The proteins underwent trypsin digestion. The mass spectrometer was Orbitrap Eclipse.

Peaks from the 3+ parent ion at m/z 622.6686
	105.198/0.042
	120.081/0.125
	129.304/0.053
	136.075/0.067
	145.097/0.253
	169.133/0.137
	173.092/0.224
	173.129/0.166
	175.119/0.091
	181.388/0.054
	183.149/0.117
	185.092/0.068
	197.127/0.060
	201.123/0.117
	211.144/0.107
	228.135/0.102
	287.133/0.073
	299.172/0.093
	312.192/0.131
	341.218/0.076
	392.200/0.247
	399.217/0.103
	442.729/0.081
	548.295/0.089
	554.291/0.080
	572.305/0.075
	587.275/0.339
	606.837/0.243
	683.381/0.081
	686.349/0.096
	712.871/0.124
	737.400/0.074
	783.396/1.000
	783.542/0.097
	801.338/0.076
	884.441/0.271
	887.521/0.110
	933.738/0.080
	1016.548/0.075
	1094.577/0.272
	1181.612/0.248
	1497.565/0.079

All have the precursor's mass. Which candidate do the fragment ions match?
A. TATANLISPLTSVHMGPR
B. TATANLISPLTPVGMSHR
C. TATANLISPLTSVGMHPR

B, i.e. TATANLISPLTPVGMSHR. Totals of matched b and y ions: 9 for A, 12 for B and 9 for C.

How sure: high
Assigned peaks: 175.12 y1, 399.22 y3, 587.28 y5, 686.35 y6, 783.40 y7, 392.20 y7^2+, 884.44 y8, 442.73 y8^2+, 1094.58 y10, 1181.61 y11, 173.09 b2, 572.31 b6, 554.29 b6-H2O, 145.10 a2, 173.13 IS-CO internal, 183.15 PL-CO internal, 185.09 SP internal, 201.12 IS internal, 211.14 PL internal, 228.14 NL internal, 299.17 ANL internal, 312.19 PLT internal, 341.22 NLI internal